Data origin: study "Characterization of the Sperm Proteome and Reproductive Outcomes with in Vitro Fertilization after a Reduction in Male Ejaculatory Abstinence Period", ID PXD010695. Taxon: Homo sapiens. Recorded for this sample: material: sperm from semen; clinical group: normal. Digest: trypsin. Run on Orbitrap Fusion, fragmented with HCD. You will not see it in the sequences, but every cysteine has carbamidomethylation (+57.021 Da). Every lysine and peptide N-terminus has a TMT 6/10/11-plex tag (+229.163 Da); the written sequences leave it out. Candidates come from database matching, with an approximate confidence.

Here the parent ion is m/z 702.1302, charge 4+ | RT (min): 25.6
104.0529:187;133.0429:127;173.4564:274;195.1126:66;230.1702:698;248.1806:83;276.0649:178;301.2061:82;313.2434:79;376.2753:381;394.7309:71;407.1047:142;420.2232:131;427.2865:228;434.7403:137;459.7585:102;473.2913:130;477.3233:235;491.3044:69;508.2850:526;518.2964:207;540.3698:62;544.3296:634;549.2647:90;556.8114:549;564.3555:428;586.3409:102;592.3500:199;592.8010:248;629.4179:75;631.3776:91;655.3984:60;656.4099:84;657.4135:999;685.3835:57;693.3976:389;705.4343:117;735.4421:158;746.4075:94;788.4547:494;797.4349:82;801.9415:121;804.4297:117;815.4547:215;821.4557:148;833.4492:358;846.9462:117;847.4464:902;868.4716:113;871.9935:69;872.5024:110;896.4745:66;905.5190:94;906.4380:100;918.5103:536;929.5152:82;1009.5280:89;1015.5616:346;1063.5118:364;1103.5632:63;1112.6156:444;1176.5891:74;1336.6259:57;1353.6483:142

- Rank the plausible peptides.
  AATAIMCDLCKPPPQESTK - confident

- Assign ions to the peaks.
  104.0529 (immonium M) | 133.0429 (immonium C(cam)) | 195.1126 (internal PP) | 230.1702 (tag ion) | 276.0649 (internal CD) | 301.2061 (b1) | 376.2753 (y1) | 407.1047 (internal MCD) | 420.2232 (internal PPPQ) | 459.7585 (y6^2) | 473.2913 (b3) | 477.3233 (y2) | 508.2850 (y7^2) | 518.2964 (internal CK) | 544.3296 (b4) | 549.2647 (internal PPPQE) | 556.8114 (y8^2) | 564.3555 (y3) | 629.4179 (a5) | 631.3776 (internal LCK) | 657.4135 (b5) | 693.3976 (y4) | 735.4421 (y9^2) | 746.4075 (internal DLCK) | 788.4547 (b6) | 804.4297 (y5-NH3) | 815.4547 (y10^2) | 821.4557 (y5) | 847.4464 (b11^2) | 871.9935 (y11^2) | 872.5024 (y11^2+i) | 918.5103 (y6) | 929.5152 (y12^2) | 1009.5280 (y13^2) | 1015.5616 (y7) | 1063.5118 (b8) | 1112.6156 (y8) | 1176.5891 (b9) | 1336.6259 (b10)

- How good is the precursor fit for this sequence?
  Expected m/z 702.1284; deviation +2.6 ppm.

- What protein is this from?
  E3 ubiquitin-protein ligase TRIM36 (TRIM36, Q9NQ86), residues 151 to 169.

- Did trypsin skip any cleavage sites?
  Missed cleavages: none.